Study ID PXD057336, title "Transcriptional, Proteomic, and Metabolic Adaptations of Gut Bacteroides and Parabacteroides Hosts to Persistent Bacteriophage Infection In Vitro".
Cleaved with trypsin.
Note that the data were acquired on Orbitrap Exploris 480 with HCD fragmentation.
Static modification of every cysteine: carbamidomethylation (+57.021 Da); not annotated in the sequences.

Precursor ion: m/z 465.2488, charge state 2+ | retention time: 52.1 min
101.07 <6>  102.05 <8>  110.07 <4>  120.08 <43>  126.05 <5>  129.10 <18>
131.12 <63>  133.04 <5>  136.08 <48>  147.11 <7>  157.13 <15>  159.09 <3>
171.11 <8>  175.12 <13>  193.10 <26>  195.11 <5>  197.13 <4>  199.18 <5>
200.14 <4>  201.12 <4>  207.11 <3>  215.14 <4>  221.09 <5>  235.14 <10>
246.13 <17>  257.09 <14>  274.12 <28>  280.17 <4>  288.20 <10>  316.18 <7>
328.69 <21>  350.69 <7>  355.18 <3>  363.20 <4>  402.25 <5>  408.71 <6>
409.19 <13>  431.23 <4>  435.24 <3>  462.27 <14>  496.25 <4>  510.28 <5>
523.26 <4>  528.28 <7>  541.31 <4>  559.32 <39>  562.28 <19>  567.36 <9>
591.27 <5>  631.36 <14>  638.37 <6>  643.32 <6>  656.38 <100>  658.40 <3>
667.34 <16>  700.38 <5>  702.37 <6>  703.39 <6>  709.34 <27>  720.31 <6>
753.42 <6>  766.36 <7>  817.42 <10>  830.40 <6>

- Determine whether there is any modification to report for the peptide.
  No reportable modification.

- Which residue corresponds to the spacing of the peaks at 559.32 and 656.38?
  Here the gap is 97.06, a match for proline (P) with its residue mass of 97.05.

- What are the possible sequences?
  #1 LCPPPAFK (99%)

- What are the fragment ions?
  - y1 +K, 147.11
- y4 +PAF, 462.27
- y5 +P, 559.32
- y5^2, 280.17
- y6 +P, 656.38
- y6^2, 328.69
- y7^2 +C, 408.71
- b2 +LC, 274.12
- y1-18, 129.10
- a2, 246.13
- internal PPPA, 363.20
- imm F, 120.08
- imm C(cam), 133.04

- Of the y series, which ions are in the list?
  y1, y4, y5, y6 and y7.